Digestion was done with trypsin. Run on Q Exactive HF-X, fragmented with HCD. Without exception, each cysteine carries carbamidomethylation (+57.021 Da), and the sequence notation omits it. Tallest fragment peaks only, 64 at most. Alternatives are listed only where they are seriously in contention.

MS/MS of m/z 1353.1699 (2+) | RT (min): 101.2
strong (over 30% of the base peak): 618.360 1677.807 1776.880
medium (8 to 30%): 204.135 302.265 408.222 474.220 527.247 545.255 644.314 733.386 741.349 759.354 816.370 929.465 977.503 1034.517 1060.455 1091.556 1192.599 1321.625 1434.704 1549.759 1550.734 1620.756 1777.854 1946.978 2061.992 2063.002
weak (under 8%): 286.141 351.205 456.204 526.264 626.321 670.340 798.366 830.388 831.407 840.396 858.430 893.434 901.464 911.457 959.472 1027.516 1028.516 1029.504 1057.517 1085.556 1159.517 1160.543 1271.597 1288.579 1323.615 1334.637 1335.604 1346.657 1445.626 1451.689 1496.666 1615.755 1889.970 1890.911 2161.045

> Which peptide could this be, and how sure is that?
AVSTN[Deamidated]AVDGLVGADIETGGPFDPLGFGK
Confidence: fairly confident

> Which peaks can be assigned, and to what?
204.14 = y(2), 286.14 = internal-N[Deamidated]AV, 351.21 = y(3), 408.22 = y(4), 456.20 = b(5)-H2O, 474.22 = b(5), 527.25 = b(6)-H2O, 545.26 = b(6), 618.36 = y(6), 626.32 = b(7)-H2O, 644.31 = b(7), 733.39 = y(7), 741.35 = b(8)-H2O, 759.35 = b(8), 798.37 = b(9)-H2O, 816.37 = b(9), 830.39 = y(17)-H2O++, 901.46 = a(10), 911.46 = b(10)-H2O, 929.47 = b(10), 977.50 = y(9), 1028.52 = b(11), 1034.52 = y(10), 1085.56 = b(12), 1091.56 = y(11), 1192.60 = y(12), 1271.60 = b(14), 1321.63 = y(13), 1434.70 = y(14), 1549.76 = y(15), 1677.81 = y(17), 1776.88 = y(18), 1889.97 = y(19), 1946.98 = y(20), 2061.99 = y(21), 2063.00 = y(21) isotope, 2161.05 = y(22)

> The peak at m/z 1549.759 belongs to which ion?
m/z: 1549.759 | Ion: y(15) | Description: the last 15 residues (DIETGGPFDPLGFGK), charge 1+

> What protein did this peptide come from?
Light harvesting complex protein (LHCP5, D8LDI3), residues 55 to 82.

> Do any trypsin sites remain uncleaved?
No.

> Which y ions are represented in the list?
y2, y3, y4, y6, y7, y9, y10, y11, y12, y13, y14, y15, y17, y18, y19, y20, y21 and y22.